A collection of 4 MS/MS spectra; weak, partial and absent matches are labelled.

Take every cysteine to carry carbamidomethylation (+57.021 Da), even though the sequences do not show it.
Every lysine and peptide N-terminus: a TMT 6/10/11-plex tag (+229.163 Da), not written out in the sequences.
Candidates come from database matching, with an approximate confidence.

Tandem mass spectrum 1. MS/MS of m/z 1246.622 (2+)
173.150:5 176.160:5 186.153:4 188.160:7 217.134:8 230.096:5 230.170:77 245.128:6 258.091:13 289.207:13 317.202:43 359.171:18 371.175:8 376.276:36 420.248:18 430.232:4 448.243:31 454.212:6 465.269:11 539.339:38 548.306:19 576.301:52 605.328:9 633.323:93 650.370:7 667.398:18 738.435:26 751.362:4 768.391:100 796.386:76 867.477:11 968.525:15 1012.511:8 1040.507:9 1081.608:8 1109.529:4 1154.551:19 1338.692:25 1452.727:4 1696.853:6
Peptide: SMQGYPFNPCLTEAQYK
Conf.: secure
Alternative assignments: none
Intensity explained: 95%
Neutral mass: 2491.229 Da
Fragment assignments: 376.276: y1, 539.339: y2, 667.398: y3, 738.435: y4, 867.477: y5, 968.525: y6, 1081.608: y7, 1338.692: y9, 1452.727: y10, 1696.853: y12, 317.202: b1, 448.243: b2, 576.301: b3, 633.323: b4, 796.386: b5, 1040.507: b7, 1154.551: b8, 650.370: y3-NH3, 430.232: b2-H2O, 289.207: a1, 420.248: a2, 548.306: a3, 605.328: a4, 768.391: a5, 1012.511: a7, 217.134: PF-CO internal, 230.096: PC-CO internal, 245.128: PF internal, 258.091: PC internal, 359.171: PFN internal, 371.175: PCL internal, 230.170: intact tag

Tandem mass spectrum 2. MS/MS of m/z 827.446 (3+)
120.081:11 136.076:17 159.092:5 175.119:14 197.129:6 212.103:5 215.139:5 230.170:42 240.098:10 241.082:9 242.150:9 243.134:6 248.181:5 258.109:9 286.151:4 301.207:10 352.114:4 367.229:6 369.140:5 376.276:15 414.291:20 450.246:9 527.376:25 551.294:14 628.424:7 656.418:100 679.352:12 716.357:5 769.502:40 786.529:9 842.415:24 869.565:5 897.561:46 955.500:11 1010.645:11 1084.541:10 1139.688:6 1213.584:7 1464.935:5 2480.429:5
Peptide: ALLELQLEQEELYQTFQR
Conf.: secure
Alternative assignments: none
Intensity explained: 85%
Neutral mass: 2479.316 Da
Fragment assignments: 175.119: y1, 450.246: y3, 551.294: y4, 679.352: y5, 842.415: y6, 955.500: y7, 1084.541: y8, 1213.584: y9, 301.207: b1, 414.291: b2, 527.376: b3, 656.418: b4, 769.502: b5, 897.561: b6, 1010.645: b7, 1139.688: b8, 286.151: y2-NH3, 628.424: a4, 869.565: a6, 215.139: LE-CO internal, 240.098: EQ-H2O internal, 242.150: LQ internal, 243.134: LE internal, 258.109: EQ internal, 120.081: immonium F, 136.076: immonium Y, 230.170: intact tag

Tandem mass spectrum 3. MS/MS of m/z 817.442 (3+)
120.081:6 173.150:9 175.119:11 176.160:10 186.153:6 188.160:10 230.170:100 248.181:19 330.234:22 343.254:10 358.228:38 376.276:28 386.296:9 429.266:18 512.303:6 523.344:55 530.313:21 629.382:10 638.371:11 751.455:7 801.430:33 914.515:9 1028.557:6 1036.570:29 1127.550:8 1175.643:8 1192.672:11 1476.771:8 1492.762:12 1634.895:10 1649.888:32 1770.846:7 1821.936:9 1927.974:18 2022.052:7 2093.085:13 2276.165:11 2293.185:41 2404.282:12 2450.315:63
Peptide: QATVGDINTERPGMLDFK
Conf.: secure
Alternative assignments: none
Intensity explained: 74%
Neutral mass: 2449.304 Da
Fragment assignments: 376.276: y1, 523.344: y2, 638.371: y3, 751.455: y4, 1036.570: y7, 1192.672: y8, 1649.888: y12, 1821.936: y14, 2022.052: y16, 2093.085: y17, 358.228: b1, 429.266: b2, 530.313: b3, 629.382: b4, 801.430: b6, 914.515: b7, 1028.557: b8, 1927.974: b16, 1175.643: y8-NH3, 512.303: b3-H2O, 330.234: a1, 2450.315: prec, 120.081: immonium F, 230.170: intact tag

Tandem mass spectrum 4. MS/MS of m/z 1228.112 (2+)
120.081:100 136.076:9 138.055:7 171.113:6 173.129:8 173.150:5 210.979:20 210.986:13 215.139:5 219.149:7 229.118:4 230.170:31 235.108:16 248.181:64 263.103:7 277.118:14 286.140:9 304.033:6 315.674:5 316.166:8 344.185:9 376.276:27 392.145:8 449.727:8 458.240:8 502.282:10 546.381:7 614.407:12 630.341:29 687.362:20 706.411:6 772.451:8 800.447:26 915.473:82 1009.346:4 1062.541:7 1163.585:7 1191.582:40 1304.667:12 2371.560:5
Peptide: none found
Neutral mass: 2454.209 Da

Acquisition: Sample conditions: organism: Gammarus lacustris; material: whole body; mixed conditions: heat shock (24.6 °C, 24 h), control 6 °C before and after exposition, pooled reference. The peptides come from proteins digested with trypsin. Acquisition was done on Q Exactive. Peaks come from MaxQuant's processed lists, in which most multiply charged fragments are given as 1+.